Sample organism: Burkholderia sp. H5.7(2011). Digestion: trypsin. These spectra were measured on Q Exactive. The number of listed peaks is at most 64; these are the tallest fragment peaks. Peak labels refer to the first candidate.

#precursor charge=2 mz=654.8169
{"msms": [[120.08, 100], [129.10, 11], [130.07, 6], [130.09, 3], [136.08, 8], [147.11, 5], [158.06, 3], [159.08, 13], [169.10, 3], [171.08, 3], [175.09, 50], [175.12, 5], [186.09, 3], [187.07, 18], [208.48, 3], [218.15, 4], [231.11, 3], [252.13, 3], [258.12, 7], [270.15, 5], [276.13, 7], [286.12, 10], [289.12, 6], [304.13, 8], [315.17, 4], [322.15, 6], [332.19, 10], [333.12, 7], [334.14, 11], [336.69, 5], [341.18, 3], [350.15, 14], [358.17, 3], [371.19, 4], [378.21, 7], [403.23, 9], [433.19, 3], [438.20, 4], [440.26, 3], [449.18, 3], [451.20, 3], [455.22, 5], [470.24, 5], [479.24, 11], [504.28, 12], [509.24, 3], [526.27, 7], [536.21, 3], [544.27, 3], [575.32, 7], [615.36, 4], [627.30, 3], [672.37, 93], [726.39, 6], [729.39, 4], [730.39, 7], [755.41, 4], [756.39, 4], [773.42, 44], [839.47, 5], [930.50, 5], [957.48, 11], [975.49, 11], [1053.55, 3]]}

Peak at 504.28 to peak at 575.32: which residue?
The gap is 71.04, which matches alanine (A), residue mass 71.04.

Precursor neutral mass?
Using (m/z − 1.00728) × 2, the mass is 1307.619 Da.

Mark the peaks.
120.08  Imm-F
672.37  y7
773.42  y8
187.07  b2
350.15  internal FW(+15.99)
159.08  a2
504.28  y5
479.24  y9-H2O^2
129.10  y1-H2O
975.49  y9
957.48  y9-H2O
334.14  b3
332.19  y3
286.12  internal W(+15.99)T-H2O
403.23  y4
304.13  internal W(+15.99)T
276.13  internal W(+15.99)T-CO
378.21  y8-H2O^2
575.32  y6
526.27  internal PATANA
322.15  internal FW(+15.99)-CO
455.22  internal PATAN
147.11  y1
336.69  y7^2
270.15  internal TPA
218.15  y2
756.39  y8-NH3
755.41  y8-H2O
315.17  y3-NH3
371.19  internal TPAT
130.09  y1-NH3
536.21  b4
169.10  internal PA
252.13  internal TPA-H2O
341.18  internal PATA
358.17  internal ATAN
186.09  internal AN
451.20  internal FW(+15.99)T
433.19  internal FW(+15.99)T-H2O

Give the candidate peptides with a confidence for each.
1. DAFW(+15.99)TPATANAK, probability 90%

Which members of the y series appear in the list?
y1, y2, y3, y4, y5, y6, y7, y8 and y9.

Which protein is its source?
Membrane protein (VL15_26790, A0A0J5WMJ2, Burkholderia cepacia), residues 56 to 67; number of other genes with the same peptide: 6.

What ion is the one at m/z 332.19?
m/z 332.19, ion y3, the last 3 residues (NAK), charge 1+.

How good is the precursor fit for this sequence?
The calculated m/z comes out at 654.8146, for an error of +3.5 ppm.